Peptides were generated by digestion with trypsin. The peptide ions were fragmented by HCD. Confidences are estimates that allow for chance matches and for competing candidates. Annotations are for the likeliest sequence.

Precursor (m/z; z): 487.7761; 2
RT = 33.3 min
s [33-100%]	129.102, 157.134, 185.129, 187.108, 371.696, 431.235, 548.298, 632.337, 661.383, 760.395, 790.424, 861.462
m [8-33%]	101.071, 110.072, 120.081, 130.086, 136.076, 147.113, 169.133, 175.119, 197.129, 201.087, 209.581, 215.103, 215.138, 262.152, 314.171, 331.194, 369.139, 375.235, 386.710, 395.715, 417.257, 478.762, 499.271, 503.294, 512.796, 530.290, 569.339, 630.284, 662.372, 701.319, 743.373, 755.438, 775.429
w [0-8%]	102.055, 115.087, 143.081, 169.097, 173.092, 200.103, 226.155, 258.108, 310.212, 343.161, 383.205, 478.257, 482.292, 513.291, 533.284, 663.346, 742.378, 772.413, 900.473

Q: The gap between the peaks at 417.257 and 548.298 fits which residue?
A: It works out to 131.041, which fits methionine (M) (residue mass 131.040).

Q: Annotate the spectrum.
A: 147.113: y_1 +K | 417.257: y_3 +NR | 548.298: y_4 +M | 661.383: y_5 +I | 331.194: y_5^2 | 790.424: y_6 +E | 395.715: y_6^2 | 861.462: y_7 +A | 431.235: y_7^2 | 185.129: b_2 +LA | 314.171: b_3 +E | 129.102: y_1-H2O | 130.086: y_1-NH3 | 530.290: y_4-H2O | 772.413: y_6-H2O | 386.710: y_6-H2O^2 | 157.134: a_2 | 102.055: E immonium

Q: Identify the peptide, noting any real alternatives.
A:
  LAEIMNRK - 0.99